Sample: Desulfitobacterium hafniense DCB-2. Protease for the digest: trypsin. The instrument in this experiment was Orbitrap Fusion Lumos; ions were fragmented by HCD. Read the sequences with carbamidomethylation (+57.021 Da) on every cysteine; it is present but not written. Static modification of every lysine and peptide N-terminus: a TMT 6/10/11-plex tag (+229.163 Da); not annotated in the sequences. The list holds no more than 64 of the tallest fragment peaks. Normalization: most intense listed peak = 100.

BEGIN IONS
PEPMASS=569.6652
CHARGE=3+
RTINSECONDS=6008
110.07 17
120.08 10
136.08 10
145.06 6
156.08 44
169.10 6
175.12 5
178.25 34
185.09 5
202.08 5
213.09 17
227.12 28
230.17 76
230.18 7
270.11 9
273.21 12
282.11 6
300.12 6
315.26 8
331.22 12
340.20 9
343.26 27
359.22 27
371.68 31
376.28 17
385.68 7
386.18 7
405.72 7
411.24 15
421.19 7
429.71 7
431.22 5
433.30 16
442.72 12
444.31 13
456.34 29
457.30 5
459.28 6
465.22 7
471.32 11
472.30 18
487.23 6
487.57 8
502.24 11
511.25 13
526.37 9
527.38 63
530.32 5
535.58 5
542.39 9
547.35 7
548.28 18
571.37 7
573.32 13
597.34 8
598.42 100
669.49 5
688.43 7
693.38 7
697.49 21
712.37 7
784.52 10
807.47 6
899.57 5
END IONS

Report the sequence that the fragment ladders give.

The neutral mass is 1705.974 Da for the 3+ precursor at m/z 569.6652.

Start at 19.018 (water plus a proton) and follow the y series from the C-terminus:
y1 156.08: +137.06 = H
y2 227.12: +71.04 = A
y3 340.20: +113.08 = L/I
y4 411.24: +71.04 = A
y6 597.34: +186.10 = a gap consistent with S + V
y7 712.37: +115.03 = D
Remainder from the last y ion to MH+: 994.61 = a gap (residues unknown)

b series | from N-terminus | start H+ (1.007):
b1 343.26: +342.25 = L/I with the terminal +229.16
b2 456.34: +113.08 = L/I
b3 527.38: +71.04 = A
b4 598.42: +71.04 = A
b5 697.49: +99.07 = V
b6 784.52: +87.03 = S

Given the precursor mass, the b ion at 784.52 and the y ion at 712.37 break bonds that are 211.10 apart: a gap consistent with N + P

So far the sequence reads LLAAVS<gap 211.10>D<gap 186.10>ALAH, with masses in place of the unread parts. L = Leu or Ile.

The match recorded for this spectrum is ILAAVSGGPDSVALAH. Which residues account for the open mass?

211.10 = GGP (calculated 211.096)
186.10 = SV (calculated 186.100)
Calculated mass 1705.957 Da; observed 1705.974 Da.

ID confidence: very high
Peak labels: 156.08 y1 | 227.12 y2 | 340.20 y3 | 411.24 y4 | 597.34 y6 | 712.37 y7 | 343.26 b1 | 456.34 b2 | 527.38 b3 | 598.42 b4 | 697.49 b5 | 784.52 b6 | 315.26 a1 | 669.49 a5 | 145.06 int SG | 185.09 int PD-CO | 202.08 int SGG | 213.09 int PD | 270.11 int GPD | 282.11 int PDS-H2O | 300.12 int PDS | 110.07 imm. H | 230.17 intact tag